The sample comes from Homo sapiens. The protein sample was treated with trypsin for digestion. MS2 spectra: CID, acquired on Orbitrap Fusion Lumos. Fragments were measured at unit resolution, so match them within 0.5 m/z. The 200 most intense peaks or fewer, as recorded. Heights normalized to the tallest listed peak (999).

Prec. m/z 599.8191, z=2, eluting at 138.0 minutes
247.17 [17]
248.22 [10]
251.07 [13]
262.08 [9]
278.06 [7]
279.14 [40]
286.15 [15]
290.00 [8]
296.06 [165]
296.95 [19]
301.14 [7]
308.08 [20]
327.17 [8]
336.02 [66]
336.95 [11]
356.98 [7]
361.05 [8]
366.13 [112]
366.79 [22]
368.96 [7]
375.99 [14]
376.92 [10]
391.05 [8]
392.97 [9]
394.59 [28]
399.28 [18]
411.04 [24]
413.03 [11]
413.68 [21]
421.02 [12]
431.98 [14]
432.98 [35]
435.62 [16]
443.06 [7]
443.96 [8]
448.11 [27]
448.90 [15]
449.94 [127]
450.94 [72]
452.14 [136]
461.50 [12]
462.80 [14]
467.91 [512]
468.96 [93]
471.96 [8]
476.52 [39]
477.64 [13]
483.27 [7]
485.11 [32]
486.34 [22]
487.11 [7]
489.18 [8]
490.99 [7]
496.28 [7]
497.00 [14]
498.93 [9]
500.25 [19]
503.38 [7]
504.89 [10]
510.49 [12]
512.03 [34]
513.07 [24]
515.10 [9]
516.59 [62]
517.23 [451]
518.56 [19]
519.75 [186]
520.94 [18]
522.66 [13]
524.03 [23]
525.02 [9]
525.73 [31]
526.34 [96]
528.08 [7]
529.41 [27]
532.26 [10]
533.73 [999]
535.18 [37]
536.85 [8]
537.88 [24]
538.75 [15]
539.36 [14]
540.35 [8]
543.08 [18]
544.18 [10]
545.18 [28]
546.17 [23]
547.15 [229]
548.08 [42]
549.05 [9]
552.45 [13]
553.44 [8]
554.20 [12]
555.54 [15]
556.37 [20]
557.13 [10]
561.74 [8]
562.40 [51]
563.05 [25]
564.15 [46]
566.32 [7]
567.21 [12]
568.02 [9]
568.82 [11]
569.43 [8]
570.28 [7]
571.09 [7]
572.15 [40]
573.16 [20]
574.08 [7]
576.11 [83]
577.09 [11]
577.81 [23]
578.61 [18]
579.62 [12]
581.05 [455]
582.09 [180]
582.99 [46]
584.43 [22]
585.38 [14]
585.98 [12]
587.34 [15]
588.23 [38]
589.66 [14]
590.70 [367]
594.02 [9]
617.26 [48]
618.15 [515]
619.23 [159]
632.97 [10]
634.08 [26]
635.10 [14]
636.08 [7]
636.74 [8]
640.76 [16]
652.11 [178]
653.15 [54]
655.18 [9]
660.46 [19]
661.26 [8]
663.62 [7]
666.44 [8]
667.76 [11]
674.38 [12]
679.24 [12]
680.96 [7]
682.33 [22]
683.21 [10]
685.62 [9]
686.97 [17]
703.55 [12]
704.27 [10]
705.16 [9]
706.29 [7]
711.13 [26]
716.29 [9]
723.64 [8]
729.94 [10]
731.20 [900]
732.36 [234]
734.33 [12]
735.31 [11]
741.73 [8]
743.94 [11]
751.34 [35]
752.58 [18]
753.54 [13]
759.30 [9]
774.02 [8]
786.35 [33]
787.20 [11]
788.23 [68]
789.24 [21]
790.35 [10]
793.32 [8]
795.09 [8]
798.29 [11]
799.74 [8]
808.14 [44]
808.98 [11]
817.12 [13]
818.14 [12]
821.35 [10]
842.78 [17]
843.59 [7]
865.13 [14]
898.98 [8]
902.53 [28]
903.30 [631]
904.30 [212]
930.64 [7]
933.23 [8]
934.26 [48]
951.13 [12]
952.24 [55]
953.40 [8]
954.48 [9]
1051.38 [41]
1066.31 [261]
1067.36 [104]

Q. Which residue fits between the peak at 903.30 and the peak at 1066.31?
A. The residue matching the gap of 163.01 is tyrosine (Y), residue mass 163.06.

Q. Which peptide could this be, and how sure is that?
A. [TMT6plex]-AFVAIGDYN
Match confidence: firm

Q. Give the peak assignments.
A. 296.06 [y2], 411.04 [y3], 448.11 [b2], 449.94 [y4-H2O], 467.91 [y4], 468.96 [y4 M+1], 547.15 [b3], 548.08 [b3 M+1], 563.05 [y5-H2O], 581.05 [y5], 582.09 [y5 M+1], 590.70 [p-H2O 2+], 618.15 [b4], 619.23 [b4 M+1], 634.08 [y6-H2O], 635.10 [y6-H2O M+1], 652.11 [y6], 653.15 [y6 M+1], 731.20 [b5], 732.36 [b5 M+1], 788.23 [b6], 789.24 [b6 M+1], 903.30 [b7], 904.30 [b7 M+1], 1066.31 [b8], 1067.36 [b8 M+1]

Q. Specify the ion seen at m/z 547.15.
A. The ion at m/z 547.15 is b3, corresponding to the first 3 residues (AFV), charge 1+.

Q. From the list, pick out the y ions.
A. y2, y3, y4, y5 and y6.